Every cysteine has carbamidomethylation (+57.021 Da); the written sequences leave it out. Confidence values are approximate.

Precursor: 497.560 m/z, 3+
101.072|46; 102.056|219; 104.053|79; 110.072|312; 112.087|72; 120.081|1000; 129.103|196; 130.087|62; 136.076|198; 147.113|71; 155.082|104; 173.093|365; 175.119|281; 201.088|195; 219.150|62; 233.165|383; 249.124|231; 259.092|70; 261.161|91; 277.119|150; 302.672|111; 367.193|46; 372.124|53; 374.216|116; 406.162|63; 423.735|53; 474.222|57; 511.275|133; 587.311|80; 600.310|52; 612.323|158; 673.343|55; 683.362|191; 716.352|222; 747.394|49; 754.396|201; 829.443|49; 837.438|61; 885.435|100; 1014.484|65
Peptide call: AEFEEMAATHAQR
Posterior probability: 0.99
Modifications: none
Theoretical neutral mass: 1489.6620 Da
Share of listed intensity explained: 66%
Backbone bonds with an ion: 9 of 12
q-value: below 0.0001
Protein match: Chaperone dnaK (NCU09485, Q7SBZ8)
Observed mass: 1489.658 Da
Order not fixed by the main ion series: A1-E2, F3-E4, A11-Q12
Assigned peaks:
Imm-F: 120.081
a2: 173.093
Imm-H: 110.072
y1: 175.119
int EF-28: 249.124
Imm-E: 102.056
y7: 754.396
b2: 201.088
y6: 683.362
y5: 612.323
int EF: 277.119
y4: 511.275
y3: 374.216
y8: 885.435
Imm-M: 104.053
Imm-R-17: 112.087
int EE: 259.092
y9: 1014.484
int EFE: 406.162
Imm-Q: 101.072

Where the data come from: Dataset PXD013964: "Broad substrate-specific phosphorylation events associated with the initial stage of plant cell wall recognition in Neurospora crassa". Organism: Neurospora crassa. Experimental condition: strain: FGSC 2489; genotype: wild type; medium: Vogel's salts, pre-grown on 2% sucrose; treatment: cellobiose; dose: 0.5%; time: 2 minute. Proteins were proteolysed with trypsin. MS used: Q Exactive.